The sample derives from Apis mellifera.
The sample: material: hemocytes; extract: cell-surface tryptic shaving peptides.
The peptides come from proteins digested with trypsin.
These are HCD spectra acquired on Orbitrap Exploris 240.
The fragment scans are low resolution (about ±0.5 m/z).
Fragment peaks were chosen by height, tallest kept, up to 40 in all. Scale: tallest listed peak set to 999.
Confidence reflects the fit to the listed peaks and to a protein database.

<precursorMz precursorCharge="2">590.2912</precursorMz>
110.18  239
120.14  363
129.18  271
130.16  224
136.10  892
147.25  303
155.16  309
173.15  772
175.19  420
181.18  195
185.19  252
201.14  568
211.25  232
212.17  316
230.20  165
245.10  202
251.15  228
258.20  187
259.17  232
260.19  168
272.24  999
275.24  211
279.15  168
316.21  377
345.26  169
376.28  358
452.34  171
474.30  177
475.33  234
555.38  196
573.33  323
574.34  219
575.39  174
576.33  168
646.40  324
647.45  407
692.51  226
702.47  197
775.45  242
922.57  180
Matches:
1) SGNFQATELGR: 0.90
Modifications: none | Formula: C49H78N16O18 | Share of listed intensity explained: 14% | Bonds covered: 5 of 10 | From protein: U5 small nuclear ribonucleoprotein 200 kDa helicase (LOC551530, A0A7M7MXH7) | Residues: 970-980 | Measured neutral mass: 1178.568 Da
Matched peaks: 175.19 is y1 | 345.26 is y3 | 474.30 is y4 | 646.40 is y6 | 259.17 is b3 | 120.14 is F immonium